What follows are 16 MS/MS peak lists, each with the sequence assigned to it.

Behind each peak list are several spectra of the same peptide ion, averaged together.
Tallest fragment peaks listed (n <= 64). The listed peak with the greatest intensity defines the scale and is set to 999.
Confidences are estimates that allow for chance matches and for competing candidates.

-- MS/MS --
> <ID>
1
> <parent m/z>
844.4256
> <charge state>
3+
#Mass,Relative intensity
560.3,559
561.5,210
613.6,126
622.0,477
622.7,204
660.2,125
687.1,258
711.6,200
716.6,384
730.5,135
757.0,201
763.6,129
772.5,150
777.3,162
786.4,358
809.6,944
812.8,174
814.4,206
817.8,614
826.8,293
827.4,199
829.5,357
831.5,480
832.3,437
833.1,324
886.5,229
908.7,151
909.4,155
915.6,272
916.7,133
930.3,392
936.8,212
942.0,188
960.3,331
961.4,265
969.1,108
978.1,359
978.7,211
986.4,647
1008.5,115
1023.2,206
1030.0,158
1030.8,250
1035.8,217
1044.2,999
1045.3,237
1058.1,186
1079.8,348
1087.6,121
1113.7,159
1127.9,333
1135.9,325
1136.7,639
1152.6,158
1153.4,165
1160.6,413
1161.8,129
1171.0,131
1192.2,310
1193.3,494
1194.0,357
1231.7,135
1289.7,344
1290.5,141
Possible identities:
  NLLKELGFNNVEEAEDGVDALNK (firm)
Theoretical neutral mass: 2530.2551 Da | Cleavages seen: 12 of 22 | From protein: Chemotaxis protein CheY (cheY, P0AE67)
What each peak is:
ion	m/z
y5	560.3
y7	716.6
y8	831.5
y9	960.3
y11	1160.6
y12	1289.7
y21 2+	1152.6
b6	711.6
b8	915.6
b11 2+	622.0
b14 2+	786.4
b16 2+	908.7
b18 2+	986.4
b19 2+	1044.2
b20 2+	1079.8
b22 2+	1193.3
b8 isotope	916.7
y12 isotope	1290.5

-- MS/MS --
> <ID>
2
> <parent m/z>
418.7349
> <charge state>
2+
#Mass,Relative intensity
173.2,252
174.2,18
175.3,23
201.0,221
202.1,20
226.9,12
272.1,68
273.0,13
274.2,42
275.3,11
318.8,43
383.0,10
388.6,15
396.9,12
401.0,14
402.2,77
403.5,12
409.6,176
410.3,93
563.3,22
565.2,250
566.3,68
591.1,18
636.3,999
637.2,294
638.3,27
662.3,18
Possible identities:
  SLAYQVR (firm)
Theoretical neutral mass: 835.4552 Da | Cleavages seen: 5 of 6 | From protein: FKBP-type peptidyl-prolyl cis-trans isomerase SlyD (slyD, P0A9K9)
What each peak is:
ion	m/z
y1	175.3
y2	274.2
y3	402.2
y4	565.2
y5	636.3
y5 2+	318.8
b2	201.0
b3	272.1
b5	563.3
a2	173.2
prec-H2O 2+	409.6
y4 isotope	566.3
y5 isotope	637.2

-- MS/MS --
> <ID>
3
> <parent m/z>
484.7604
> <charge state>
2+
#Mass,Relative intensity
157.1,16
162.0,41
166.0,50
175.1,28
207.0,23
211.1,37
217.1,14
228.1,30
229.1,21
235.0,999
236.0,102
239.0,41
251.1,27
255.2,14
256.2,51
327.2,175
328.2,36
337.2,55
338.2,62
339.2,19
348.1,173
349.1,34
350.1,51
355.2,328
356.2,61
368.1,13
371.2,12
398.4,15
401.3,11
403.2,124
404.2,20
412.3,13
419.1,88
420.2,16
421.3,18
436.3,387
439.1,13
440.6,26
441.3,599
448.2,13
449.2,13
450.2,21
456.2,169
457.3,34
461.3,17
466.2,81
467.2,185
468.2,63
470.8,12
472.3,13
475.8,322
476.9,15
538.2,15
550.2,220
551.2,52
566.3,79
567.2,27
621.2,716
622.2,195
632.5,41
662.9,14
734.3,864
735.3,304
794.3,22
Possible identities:
  PHIAFPMR (firm)
Theoretical neutral mass: 967.5062 Da | Cleavages seen: 6 of 7 | From protein: Aerobic glycerol-3-phosphate dehydrogenase (glpD, P13035)
What each peak is:
ion	m/z
y1	175.1
y3	403.2
y4	550.2
y5	621.2
y6	734.3
y7 2+	436.3
b2	235.0
b3	348.1
b4	419.1
b5	566.3
b7	794.3
a2	207.0
prec-H2O 2+	475.8
y3 isotope	404.2
b4 isotope	420.2
y4 isotope	551.2
b5 isotope	567.2
y5 isotope	622.2
y6 isotope	735.3

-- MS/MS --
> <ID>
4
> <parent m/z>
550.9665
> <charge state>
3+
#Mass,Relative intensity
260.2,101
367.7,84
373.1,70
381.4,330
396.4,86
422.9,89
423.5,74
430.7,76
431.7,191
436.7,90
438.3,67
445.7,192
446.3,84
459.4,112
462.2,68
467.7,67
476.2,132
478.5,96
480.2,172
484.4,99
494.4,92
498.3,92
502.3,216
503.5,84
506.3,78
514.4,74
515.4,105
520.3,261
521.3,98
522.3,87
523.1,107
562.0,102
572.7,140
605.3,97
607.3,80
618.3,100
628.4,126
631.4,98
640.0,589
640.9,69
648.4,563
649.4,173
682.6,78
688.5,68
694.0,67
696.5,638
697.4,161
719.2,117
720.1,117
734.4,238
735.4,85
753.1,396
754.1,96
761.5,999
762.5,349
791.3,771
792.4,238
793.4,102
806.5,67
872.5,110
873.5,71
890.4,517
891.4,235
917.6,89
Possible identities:
  Q(pyro)HLNEEGVIQFLLK (firm)
Theoretical neutral mass: 1649.8777 Da | Cleavages seen: 10 of 13 | From protein: Esterase YbfF (ybfF, P75736)
What each peak is:
ion	m/z
y2	260.2
y4	520.3
y5	648.4
y6	761.5
y6 2+	381.4
y7 2+	430.7
y8	917.6
y8 2+	459.4
b4	476.2
b5	605.3
b6	734.4
b6 2+	367.7
b7	791.3
b7 2+	396.4
b8	890.4
b8 2+	445.7
b11 2+	640.0
b12 2+	696.5
b13 2+	753.1
b8-H2O 2+	436.7
b9 2+ or y4-H2O	502.3
y5-NH3 or b11-NH3 2+	631.4
y4 isotope	521.3
y5 isotope	649.4
b6 isotope	735.4
y6 isotope	762.5
b7 isotope	792.4
b8 isotope	891.4

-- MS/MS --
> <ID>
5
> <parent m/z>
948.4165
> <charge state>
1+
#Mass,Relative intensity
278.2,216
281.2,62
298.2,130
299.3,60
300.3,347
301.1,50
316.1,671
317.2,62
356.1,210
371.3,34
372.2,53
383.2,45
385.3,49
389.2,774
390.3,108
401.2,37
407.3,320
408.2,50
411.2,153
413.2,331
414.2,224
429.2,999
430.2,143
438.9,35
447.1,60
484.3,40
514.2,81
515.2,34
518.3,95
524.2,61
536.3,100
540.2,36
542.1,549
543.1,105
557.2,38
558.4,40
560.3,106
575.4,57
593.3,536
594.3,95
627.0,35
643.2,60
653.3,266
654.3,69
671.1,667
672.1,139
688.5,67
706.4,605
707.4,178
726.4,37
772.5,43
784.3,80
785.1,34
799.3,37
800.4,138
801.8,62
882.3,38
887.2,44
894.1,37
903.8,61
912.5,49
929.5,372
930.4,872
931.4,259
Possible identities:
  Q(pyro)MLGEEMK (firm)
Theoretical neutral mass: 947.4092 Da | Cleavages seen: 5 of 7 | From protein: Malate synthase A (aceB, P08997)
What each peak is:
ion	m/z
y2	278.2
y3	407.3
y4	536.3
y5	593.3
y6	706.4
b3	356.1
b4	413.2
b5	542.1
b6	671.1
y4-H2O	518.3
b6-H2O	653.3
b7-H2O	784.3
a5	514.2
prec-H2O	930.4
y3 isotope	408.2
b5 isotope	543.1
y5 isotope	594.3
b6-H2O isotope	654.3
b6 isotope	672.1
y6 isotope	707.4

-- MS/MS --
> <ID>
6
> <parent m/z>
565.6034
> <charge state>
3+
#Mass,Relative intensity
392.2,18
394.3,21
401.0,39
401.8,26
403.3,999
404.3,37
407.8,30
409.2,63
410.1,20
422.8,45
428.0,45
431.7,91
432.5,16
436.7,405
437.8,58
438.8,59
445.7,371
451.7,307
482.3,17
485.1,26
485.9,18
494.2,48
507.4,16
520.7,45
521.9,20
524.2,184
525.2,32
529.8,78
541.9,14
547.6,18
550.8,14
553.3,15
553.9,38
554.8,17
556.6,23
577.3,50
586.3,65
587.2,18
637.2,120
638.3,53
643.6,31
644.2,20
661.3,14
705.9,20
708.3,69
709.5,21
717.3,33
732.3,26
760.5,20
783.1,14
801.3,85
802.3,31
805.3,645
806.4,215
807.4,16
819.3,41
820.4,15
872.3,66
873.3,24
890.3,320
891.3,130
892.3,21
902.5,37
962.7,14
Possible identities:
  TAHGMYASAPALDFSR (firm)
Theoretical neutral mass: 1693.7882 Da | Cleavages seen: 8 of 15 | From protein: D-tagatose-1,6-bisphosphate aldolase subunit GatY (gatY, P0C8J6)
What each peak is:
ion	m/z
y3	409.2
y4	524.2
y5	637.2
y6	708.3
y7	805.3
y7 2+	403.3
y8 2+	438.8
b7	732.3
b8	819.3
b9	890.3
b9 2+	445.7
b10 2+	494.2
b11 2+	529.8
b12 2+	586.3
b14 2+	717.3
b8-H2O	801.3
b9-H2O	872.3
b9-H2O 2+	436.7
y3 isotope	410.1
y4 isotope	525.2
y5 isotope	638.3
b8-H2O isotope	802.3
y7 isotope	806.4
b8 isotope	820.4
b9-H2O isotope	873.3
b9 isotope	891.3

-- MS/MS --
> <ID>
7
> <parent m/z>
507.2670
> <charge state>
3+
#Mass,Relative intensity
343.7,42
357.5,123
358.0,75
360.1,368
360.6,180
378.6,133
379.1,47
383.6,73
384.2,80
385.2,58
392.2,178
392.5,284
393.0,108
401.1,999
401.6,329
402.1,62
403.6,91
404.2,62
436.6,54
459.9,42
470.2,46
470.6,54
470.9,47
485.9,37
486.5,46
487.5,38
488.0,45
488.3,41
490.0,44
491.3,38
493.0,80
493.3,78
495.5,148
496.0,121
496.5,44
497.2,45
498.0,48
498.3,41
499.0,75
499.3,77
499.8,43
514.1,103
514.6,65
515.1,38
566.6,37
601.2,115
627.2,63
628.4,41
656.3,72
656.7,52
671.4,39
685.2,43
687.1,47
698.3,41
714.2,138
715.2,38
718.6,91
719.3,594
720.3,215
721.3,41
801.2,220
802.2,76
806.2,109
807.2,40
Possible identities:
  RDQSNLSPAQYLK (good)
Theoretical neutral mass: 1518.7791 Da | Cleavages seen: 3 of 12 | From protein: Uncharacterized protein YdiH (ydiH, P64476)
What each peak is:
ion	m/z
y6	719.3
y6 2+	360.1
y7	806.2
y7 2+	403.6
b5	601.2
b6	714.2
b6 2+	357.5
b7	801.2
b7 2+	401.1
b7-H2O 2+	392.2
b6 isotope	715.2
y6 isotope	720.3
b7 isotope	802.2
y7 isotope	807.2

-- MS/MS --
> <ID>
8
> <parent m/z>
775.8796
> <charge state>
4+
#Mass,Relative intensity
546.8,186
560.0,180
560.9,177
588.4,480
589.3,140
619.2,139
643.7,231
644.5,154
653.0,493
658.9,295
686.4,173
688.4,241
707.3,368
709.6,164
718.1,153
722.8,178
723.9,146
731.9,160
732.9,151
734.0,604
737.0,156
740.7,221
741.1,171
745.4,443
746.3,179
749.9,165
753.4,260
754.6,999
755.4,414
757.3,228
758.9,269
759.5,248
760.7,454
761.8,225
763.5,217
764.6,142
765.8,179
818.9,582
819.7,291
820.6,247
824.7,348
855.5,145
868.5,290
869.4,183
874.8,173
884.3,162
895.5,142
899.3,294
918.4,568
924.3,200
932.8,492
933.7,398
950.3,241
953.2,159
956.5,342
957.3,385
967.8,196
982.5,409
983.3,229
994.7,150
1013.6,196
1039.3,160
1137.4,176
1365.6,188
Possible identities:
  SFDPM(ox)ISETLVEVM(ox)NAEGPQLHTNAIPK (good)
Theoretical neutral mass: 3099.4893 Da | Cleavages seen: 11 of 27 | From protein: Glutathione reductase (gor, P06715)
What each peak is:
ion	m/z
y10 2+	560.0
y11 2+	588.4
y12 2+	653.0
y14 2+	745.4
y15 2+	818.9
y16 2+	868.5
y17 2+	932.8
y18 2+	982.5
y19 2+	1039.3
y26 3+	956.5
b6	707.3
b10	1137.4
b12	1365.6
b16 2+	899.3

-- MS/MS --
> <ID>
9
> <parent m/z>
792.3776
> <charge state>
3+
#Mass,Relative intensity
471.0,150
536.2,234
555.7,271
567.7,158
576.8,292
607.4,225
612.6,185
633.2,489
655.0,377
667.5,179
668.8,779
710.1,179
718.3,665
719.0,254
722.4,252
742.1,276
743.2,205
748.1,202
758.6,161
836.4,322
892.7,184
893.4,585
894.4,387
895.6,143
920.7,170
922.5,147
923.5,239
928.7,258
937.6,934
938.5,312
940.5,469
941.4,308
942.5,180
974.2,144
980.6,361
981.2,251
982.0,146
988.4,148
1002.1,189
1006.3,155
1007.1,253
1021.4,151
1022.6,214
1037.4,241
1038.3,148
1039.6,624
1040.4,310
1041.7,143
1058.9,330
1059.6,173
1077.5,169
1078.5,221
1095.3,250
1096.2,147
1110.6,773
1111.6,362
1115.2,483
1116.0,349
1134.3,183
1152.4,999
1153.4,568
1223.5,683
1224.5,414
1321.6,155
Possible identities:
  WDLSPQNVVAIGDSGNDAEM(ox)LK (firm)
Theoretical neutral mass: 2374.1111 Da | Cleavages seen: 15 of 21 | From protein: Sugar phosphatase YbiV (ybiV, P75792)
What each peak is:
ion	m/z
y4	536.2
y5	607.4
y6	722.4
y7	836.4
y8	893.4
y9	980.6
y11	1152.4
y11 2+	576.8
y12 2+	633.2
y13 2+	668.8
y14 2+	718.3
y18 2+	937.6
y19 2+	981.2
y20 2+	1037.4
b8	940.5
b9	1039.6
b10	1110.6
b11 2+	612.6
b14 2+	742.1
b18 2+	920.7
b20 2+	1058.9
b21 2+	1115.2
y10-H2O	1077.5
y10-NH3	1078.5
b8-H2O	922.5
b8-NH3	923.5
y8 isotope	894.4
b8 isotope	941.4
b9 isotope	1040.4
b10 isotope	1111.6
y11 isotope	1153.4

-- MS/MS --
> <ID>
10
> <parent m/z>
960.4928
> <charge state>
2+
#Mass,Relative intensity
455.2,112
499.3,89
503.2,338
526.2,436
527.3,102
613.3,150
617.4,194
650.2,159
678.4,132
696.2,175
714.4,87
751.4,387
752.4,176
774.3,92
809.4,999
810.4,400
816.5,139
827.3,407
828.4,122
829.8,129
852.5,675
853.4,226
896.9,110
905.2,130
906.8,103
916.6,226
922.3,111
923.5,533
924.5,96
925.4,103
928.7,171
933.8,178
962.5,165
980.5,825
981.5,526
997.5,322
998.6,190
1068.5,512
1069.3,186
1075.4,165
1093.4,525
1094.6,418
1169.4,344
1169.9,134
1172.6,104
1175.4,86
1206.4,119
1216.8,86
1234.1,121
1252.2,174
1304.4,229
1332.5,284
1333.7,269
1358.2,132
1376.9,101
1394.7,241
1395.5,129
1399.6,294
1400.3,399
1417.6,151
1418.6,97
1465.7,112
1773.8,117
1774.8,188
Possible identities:
  Q(pyro)PFVASTLLGATTM(ox)DQLK (firm)
Theoretical neutral mass: 1918.9710 Da | Cleavages seen: 12 of 17 | From protein: Protein tas (tas, P0A9T4)
What each peak is:
ion	m/z
y4	503.2
y5	650.2
y6	751.4
y7	852.5
y8	923.5
y9	980.5
y10	1093.4
y11	1206.4
y13	1394.7
y14	1465.7
b4	455.2
b5	526.2
b6	613.3
b7	714.4
b8	827.3
b10	997.5
b11	1068.5
b12	1169.4
b14	1417.6
b17	1773.8
y9-H2O	962.5
y10-H2O	1075.4
b7-H2O	696.2
b8-H2O	809.4
b14-H2O	1399.6
b5 isotope	527.3
y6 isotope	752.4
b8-H2O isotope	810.4
b8 isotope	828.4
y7 isotope	853.4
y8 isotope	924.5
y9 isotope	981.5
b10 isotope	998.6
b11 isotope	1069.3
y10 isotope	1094.6
y13 isotope	1395.5
b14 isotope	1418.6

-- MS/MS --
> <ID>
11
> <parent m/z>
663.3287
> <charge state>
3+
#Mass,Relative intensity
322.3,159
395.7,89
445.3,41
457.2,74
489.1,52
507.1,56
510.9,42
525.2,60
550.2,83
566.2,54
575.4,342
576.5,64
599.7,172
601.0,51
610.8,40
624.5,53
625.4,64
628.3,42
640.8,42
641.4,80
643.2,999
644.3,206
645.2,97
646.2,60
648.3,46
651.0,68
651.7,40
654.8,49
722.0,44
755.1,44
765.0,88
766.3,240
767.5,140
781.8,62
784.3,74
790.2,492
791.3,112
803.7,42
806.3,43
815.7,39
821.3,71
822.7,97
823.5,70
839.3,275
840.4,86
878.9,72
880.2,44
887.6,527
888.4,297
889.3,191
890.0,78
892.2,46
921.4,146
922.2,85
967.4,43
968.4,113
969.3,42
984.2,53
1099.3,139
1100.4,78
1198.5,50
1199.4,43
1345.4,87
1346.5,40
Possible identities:
  TIELPEGVEMVM(ox)PGDNIK (firm)
Theoretical neutral mass: 1986.9642 Da | Cleavages seen: 10 of 17
What each peak is:
ion	m/z
y4	489.1
y6	643.2
y6 2+	322.3
y7	790.2
y7 2+	395.7
y8	889.3
y10 2+	575.4
y14 2+	766.3
y15 2+	822.7
y16 2+	887.6
b4	457.2
b8	839.3
b9	968.4
b10	1099.3
b10 2+	550.2
b11	1198.5
b11 2+	599.7
b12	1345.4
b17 2+	921.4
b8-H2O	821.3
y6 isotope	644.3
y7 isotope	791.3
b8 isotope	840.4
b9 isotope	969.3
b10 isotope	1100.4
b11 isotope	1199.4
b12 isotope	1346.5

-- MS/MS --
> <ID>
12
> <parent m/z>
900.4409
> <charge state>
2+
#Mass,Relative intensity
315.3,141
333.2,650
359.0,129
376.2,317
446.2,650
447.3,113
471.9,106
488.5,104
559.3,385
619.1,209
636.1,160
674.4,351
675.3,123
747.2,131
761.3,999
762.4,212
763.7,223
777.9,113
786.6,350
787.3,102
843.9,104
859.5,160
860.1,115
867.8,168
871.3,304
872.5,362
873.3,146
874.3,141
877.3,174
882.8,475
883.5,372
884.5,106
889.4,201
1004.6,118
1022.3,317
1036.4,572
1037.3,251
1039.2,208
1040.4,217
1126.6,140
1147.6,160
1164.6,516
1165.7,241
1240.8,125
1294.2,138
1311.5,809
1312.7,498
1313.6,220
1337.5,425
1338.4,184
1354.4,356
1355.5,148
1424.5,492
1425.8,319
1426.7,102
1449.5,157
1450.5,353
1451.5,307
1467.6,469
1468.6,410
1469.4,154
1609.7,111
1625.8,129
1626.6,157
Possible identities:
  NNFLM(ox)QFQSDILGTR (firm)
Theoretical neutral mass: 1798.8672 Da | Cleavages seen: 12 of 14 | From protein: Glycerol kinase (glpK, P0A6F3)
What each peak is:
ion	m/z
y3	333.2
y4	446.2
y5	559.3
y6	674.4
y7	761.3
y8	889.4
y9	1036.4
y10	1164.6
y11	1311.5
y12	1424.5
y13 2+	786.6
b3	376.2
b5	636.1
b8	1039.2
b9	1126.6
b11	1354.4
b12	1467.6
b14	1625.8
b3-NH3	359.0
b5-NH3	619.1
b6-NH3	747.2
b12-H2O	1449.5
y4 isotope	447.3
y6 isotope	675.3
y7 isotope	762.4
y9 isotope	1037.3
y10 isotope	1165.7
y11 isotope	1312.7
b11 isotope	1355.5
b12 isotope	1468.6

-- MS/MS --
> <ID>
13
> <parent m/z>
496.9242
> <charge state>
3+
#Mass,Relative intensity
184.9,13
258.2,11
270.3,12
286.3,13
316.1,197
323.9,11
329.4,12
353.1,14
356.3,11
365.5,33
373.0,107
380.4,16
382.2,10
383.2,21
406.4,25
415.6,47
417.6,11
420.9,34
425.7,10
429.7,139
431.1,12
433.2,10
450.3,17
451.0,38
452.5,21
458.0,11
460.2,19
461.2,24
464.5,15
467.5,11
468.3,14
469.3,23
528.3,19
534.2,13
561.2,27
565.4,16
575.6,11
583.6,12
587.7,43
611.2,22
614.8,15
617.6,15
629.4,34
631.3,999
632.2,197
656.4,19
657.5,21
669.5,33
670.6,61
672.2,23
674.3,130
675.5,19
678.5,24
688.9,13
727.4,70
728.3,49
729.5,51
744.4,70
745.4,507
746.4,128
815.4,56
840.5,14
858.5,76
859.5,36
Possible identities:
  QFIDGLALPEEEK (good)
Theoretical neutral mass: 1487.7508 Da | Cleavages seen: 4 of 12 | From protein: Adenylosuccinate lyase (purB, P0AB89)
What each peak is:
ion	m/z
y5	631.3
y5 2+	316.1
y6	744.4
y7	815.4
b5	561.2
b6	674.3
b7	745.4
b8	858.5
b8 2+	429.7
b9-H2O 2+	469.3
y6 2+ or b7 2+	373.0
y5 isotope	632.2
b7 isotope	746.4
b8 isotope	859.5

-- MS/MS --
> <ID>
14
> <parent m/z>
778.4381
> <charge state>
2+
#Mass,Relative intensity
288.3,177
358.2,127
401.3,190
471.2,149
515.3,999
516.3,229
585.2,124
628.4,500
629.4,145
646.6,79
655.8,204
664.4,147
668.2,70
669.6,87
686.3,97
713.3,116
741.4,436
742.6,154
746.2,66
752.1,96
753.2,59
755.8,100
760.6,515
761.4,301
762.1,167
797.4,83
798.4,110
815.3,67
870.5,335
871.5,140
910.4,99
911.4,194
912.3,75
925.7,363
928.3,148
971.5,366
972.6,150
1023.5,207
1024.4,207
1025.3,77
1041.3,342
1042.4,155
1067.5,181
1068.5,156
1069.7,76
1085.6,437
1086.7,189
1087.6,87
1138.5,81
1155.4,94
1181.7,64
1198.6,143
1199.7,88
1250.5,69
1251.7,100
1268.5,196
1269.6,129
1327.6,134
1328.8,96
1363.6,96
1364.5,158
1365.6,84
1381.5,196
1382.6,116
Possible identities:
  VEELNTELLNLLR (firm)
Theoretical neutral mass: 1554.8617 Da | Cleavages seen: 10 of 12 | From protein: Large ribosomal subunit protein uL29 (rpmC, P0A7M6)
What each peak is:
ion	m/z
y2	288.3
y3	401.3
y4	515.3
y5	628.4
y6	741.4
y7	870.5
y8	971.5
y9	1085.6
y10	1198.6
y11	1327.6
y11 2+	664.4
b3	358.2
b4	471.2
b5	585.2
b6	686.3
b7	815.3
b8	928.3
b9	1041.3
b10	1155.4
b11	1268.5
y9-H2O	1067.5
y10-NH3	1181.7
b6-H2O	668.2
b7-H2O	797.4
b7-NH3	798.4
b8-H2O	910.4
b8-NH3	911.4
b9-H2O	1023.5
b9-NH3	1024.4
b10-NH3	1138.5
b11-H2O	1250.5
b11-NH3	1251.7
b12-H2O	1363.6
y4 isotope	516.3
y5 isotope	629.4
y6 isotope	742.6
y7 isotope	871.5
b8-NH3 isotope	912.3
y8 isotope	972.6
b9-NH3 isotope	1025.3
b9 isotope	1042.4
y9-H2O isotope	1068.5
y9 isotope	1086.7
y10 isotope	1199.7
b11 isotope	1269.6

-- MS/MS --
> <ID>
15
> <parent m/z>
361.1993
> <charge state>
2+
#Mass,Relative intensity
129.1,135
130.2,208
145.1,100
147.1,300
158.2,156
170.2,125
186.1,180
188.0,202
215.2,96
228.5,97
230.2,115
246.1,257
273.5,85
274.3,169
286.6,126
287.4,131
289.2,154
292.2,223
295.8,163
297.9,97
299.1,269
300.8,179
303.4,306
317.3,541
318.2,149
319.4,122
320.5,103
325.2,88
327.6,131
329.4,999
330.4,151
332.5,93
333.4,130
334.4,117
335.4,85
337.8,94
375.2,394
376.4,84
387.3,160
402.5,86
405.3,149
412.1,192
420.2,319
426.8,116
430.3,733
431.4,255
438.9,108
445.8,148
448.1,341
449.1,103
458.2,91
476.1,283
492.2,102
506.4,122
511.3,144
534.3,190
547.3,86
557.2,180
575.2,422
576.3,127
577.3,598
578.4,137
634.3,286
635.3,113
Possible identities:
  SGM(ox)LAVK (firm)
Theoretical neutral mass: 720.3840 Da | Cleavages seen: 6 of 6 | From protein: Fumarate and nitrate reduction regulatory protein (fnr, P0A9E5)
What each peak is:
ion	m/z
y1	147.1
y2	246.1
y3	317.3
y4	430.3
y5	577.3
y6	634.3
b2	145.1
b3	292.2
b5	476.1
b6	575.2
y1-H2O	129.1
b5-H2O	458.2
b6-H2O	557.2
y4 isotope	431.4
b6 isotope	576.3
y5 isotope	578.4
y6 isotope	635.3

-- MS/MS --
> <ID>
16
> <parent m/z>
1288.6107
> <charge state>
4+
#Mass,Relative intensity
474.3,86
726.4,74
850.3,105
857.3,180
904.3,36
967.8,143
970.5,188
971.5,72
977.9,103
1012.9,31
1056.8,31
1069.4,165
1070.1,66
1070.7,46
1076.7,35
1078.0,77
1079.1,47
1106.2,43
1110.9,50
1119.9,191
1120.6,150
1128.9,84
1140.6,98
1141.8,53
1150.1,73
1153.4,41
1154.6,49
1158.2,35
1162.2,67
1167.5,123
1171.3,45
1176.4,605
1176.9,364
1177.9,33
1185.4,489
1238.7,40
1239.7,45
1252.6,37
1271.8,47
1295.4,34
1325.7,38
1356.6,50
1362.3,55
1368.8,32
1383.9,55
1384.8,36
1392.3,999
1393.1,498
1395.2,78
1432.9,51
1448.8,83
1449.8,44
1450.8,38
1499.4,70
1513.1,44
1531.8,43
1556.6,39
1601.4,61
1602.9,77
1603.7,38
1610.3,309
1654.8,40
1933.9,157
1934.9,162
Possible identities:
  TTLNGEGLQHEDGHSHIQSLTIPNC(cam)ISYDPAYAYEVAVIMHDGLER (good)
Theoretical neutral mass: 5150.4138 Da | Cleavages seen: 14 of 45 | From protein: Pyruvate dehydrogenase E1 component (aceE, P0AFG8)
What each peak is:
ion	m/z
y4	474.3
y6	726.4
y8	970.5
y10	1140.6
y11	1239.7
y12	1368.8
y13	1531.8
y14	1602.9
y17	1933.9
y17 2+	967.8
y20 2+	1150.1
y24 2+	1392.3
y25 2+	1448.8
y26 2+	1499.4
b18 2+	977.9
b20 2+	1078.0
b21 2+	1128.9
b22 2+	1185.4
y7 or b16 2+	857.3
y9 or b20-H2O 2+	1069.4
y8 isotope	971.5
y17 isotope	1934.9

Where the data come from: This sample is of Escherichia coli origin. Precursor fragmentation: CID. MS2 resolution: low (0.5 m/z tolerance).